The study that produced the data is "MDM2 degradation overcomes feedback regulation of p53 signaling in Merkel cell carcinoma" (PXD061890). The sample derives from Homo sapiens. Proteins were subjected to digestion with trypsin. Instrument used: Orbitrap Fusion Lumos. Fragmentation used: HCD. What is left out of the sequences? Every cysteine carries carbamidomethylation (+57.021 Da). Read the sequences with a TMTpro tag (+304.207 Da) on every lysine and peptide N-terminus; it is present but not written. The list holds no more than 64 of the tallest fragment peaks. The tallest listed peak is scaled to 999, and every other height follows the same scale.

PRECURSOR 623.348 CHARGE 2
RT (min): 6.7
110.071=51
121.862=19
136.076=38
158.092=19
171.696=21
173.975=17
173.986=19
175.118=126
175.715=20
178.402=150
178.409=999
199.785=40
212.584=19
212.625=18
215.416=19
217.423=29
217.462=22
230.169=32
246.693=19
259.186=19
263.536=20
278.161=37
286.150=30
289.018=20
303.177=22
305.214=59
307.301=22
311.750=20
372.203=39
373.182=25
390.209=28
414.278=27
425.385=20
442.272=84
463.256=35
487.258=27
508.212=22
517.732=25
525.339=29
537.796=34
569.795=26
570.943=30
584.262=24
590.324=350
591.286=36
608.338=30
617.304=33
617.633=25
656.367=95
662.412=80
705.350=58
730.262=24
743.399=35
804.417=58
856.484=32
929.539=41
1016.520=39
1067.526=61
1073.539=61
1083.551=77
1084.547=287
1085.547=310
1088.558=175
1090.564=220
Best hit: HVDSLSQR
Certainty: firm, 99%
Mods: only the fixed ones
Molecular formula: C46[13C]7H89N15[15N]2O17
Monoisotopic mass: 1244.6798 Da
Explained intensity: 26%
Cleavages seen: 7 of 7
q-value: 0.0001
Source protein: Septin-9 (SEPTIN9, Q9UHD8)
Location: 77-84
Protein's organism: Homo sapiens
Measured neutral mass: 1244.681 Da
Peaks accounted for:
110.071 → Imm-H
158.092 → y_1-NH3
175.118 → y_1
286.150 → y_2-NH3
303.177 → y_2
305.214 → intact tag
372.203 → b_4(2+)
373.182 → y_3-NH3
390.209 → y_3
414.278 → a_1
442.272 → b_1
463.256 → b_6-H2O(2+)
590.324 → y_5
656.367 → b_3
705.350 → y_6
743.399 → b_4
804.417 → y_7
856.484 → b_5